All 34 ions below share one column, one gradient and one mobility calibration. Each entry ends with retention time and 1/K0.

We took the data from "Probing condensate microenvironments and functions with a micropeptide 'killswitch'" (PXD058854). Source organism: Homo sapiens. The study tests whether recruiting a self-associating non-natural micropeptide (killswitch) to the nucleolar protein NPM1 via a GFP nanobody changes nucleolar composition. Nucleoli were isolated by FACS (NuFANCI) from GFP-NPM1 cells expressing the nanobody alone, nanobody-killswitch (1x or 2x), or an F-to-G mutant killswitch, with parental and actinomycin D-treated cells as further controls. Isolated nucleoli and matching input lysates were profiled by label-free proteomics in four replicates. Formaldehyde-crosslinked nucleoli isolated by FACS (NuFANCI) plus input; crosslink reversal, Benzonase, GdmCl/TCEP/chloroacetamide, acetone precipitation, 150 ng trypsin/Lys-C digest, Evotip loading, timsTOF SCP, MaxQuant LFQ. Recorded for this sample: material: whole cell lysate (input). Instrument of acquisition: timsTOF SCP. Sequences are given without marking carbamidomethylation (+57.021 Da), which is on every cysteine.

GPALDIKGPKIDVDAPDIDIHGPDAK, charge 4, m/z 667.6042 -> 1/K0 0.970, RT 40.4 min
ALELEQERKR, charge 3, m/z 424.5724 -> 1/K0 0.718, RT 13.9 min
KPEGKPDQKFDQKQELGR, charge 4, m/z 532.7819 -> 1/K0 0.801, RT 12.5 min
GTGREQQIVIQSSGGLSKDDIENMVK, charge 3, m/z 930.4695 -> 1/K0 1.127, RT 36.7 min
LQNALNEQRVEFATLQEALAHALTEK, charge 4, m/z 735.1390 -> 1/K0 0.973, RT 57.5 min
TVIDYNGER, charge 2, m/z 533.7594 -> 1/K0 0.869, RT 19.0 min
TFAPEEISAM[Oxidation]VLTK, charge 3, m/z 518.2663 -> 1/K0 0.827, RT 42.9 min
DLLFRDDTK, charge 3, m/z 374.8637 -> 1/K0 0.696, RT 28.0 min
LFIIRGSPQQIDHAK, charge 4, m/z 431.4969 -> 1/K0 0.756, RT 29.1 min
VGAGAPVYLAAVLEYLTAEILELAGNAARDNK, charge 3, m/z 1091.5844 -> 1/K0 1.280, RT 66.2 min
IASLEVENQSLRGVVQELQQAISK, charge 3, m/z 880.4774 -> 1/K0 0.967, RT 60.1 min
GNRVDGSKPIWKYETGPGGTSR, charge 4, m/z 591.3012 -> 1/K0 0.864, RT 22.3 min
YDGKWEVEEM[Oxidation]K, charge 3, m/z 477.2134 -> 1/K0 0.747, RT 19.9 min
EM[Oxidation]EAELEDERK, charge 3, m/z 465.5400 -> 1/K0 0.749, RT 12.6 min
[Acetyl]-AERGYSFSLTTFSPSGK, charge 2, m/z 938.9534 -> 1/K0 1.141, RT 44.0 min
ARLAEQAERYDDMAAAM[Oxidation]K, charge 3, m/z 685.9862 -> 1/K0 0.878, RT 22.6 min
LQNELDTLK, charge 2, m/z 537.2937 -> 1/K0 0.874, RT 26.5 min
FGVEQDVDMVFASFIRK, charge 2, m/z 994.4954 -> 1/K0 1.288, RT 60.5 min
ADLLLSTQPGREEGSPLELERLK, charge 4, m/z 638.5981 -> 1/K0 0.919, RT 41.5 min
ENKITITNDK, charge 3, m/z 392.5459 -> 1/K0 0.711, RT 14.3 min
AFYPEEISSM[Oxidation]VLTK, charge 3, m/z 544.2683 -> 1/K0 0.841, RT 42.8 min
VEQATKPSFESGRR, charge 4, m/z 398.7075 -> 1/K0 0.718, RT 13.1 min
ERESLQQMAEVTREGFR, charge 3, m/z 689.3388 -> 1/K0 0.921, RT 33.6 min
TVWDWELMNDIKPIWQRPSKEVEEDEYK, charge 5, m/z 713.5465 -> 1/K0 0.970, RT 52.2 min
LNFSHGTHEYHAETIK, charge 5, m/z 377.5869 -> 1/K0 0.715, RT 18.6 min
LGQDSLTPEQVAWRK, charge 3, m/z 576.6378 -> 1/K0 0.847, RT 31.1 min
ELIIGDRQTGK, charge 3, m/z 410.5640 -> 1/K0 0.742, RT 20.1 min
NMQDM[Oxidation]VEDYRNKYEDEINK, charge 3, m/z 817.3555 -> 1/K0 0.974, RT 31.3 min
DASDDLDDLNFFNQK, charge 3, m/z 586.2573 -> 1/K0 0.850, RT 47.5 min
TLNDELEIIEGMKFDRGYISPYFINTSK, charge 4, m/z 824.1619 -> 1/K0 0.977, RT 55.7 min
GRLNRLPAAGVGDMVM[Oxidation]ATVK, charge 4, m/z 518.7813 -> 1/K0 0.839, RT 34.7 min
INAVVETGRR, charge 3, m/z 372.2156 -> 1/K0 0.719, RT 14.9 min
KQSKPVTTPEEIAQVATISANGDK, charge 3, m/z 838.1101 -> 1/K0 0.963, RT 34.1 min
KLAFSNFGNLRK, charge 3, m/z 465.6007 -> 1/K0 0.746, RT 29.3 min